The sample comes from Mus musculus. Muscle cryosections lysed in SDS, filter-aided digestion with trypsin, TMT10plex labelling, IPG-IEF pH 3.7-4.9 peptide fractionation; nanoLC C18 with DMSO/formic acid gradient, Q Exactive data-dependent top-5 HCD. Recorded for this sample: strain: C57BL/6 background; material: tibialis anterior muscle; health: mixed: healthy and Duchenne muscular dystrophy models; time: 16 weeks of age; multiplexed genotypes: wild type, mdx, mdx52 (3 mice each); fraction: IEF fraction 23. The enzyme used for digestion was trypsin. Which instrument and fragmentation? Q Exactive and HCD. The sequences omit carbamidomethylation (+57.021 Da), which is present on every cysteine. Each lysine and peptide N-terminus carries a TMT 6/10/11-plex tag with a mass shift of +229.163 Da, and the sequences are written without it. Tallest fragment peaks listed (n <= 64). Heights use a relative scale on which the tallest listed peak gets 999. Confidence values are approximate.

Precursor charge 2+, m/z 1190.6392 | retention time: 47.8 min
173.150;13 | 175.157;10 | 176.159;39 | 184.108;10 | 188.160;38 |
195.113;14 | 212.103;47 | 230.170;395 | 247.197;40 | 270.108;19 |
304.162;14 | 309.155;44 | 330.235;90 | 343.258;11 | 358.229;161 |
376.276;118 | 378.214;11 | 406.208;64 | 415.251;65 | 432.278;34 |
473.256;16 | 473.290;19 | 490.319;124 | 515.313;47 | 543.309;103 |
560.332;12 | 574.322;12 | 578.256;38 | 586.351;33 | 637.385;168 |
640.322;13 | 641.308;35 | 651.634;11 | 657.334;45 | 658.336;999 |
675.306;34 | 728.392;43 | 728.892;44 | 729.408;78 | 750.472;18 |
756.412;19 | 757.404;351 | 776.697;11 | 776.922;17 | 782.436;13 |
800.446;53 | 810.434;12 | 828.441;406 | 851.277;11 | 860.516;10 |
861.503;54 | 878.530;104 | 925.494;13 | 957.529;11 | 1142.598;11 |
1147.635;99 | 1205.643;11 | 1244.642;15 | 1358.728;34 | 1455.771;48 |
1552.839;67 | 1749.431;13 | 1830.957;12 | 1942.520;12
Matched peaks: [(184.108, "internal PN-CO"), (195.113, "internal PP"), (212.103, "internal PN"), (230.170, "cleaved tag"), (270.108, "internal PGD"), (309.155, "internal PPN"), (330.235, "a1"), (358.229, "b1"), (376.276, "y1"), (406.208, "internal PPPN"), (415.251, "b2"), (473.290, "y2-NH3"), (490.319, "y2"), (515.313, "a3"), (543.309, "b3"), (578.256, "internal PPNPGD"), (637.385, "y3"), (640.322, "b4-H2O"), (641.308, "b4-NH3"), (658.336, "b4"), (728.392, "y11^2+"), (728.892, "y11^2+ isotope"), (729.408, "a5"), (750.472, "y4"), (757.404, "b5"), (776.922, "y12^2+"), (800.446, "a6"), (810.434, "b6-H2O"), (828.441, "b6"), (861.503, "y5-NH3"), (878.530, "y5"), (925.494, "b7"), (1147.635, "y8"), (1244.642, "y9-NH3"), (1358.728, "y10"), (1455.771, "y11"), (1552.839, "y12")]
Best hit: QGQDVAPPPNPGDQIFNK
Conf.: secure, 99%
Modified residues: only the fixed ones
Calculated monoisotopic mass: 2379.2589 Da
Precursor mass error: +2.1 ppm
Explained intensity: 89%
Backbone bonds with an ion: 14 of 17
Protein match: Microtubule-associated protein RP/EB family member 3 (Mapre3, Q6PER3)
Organism: Mus musculus
Order not shown by the fragments: P9-N10, P11-D13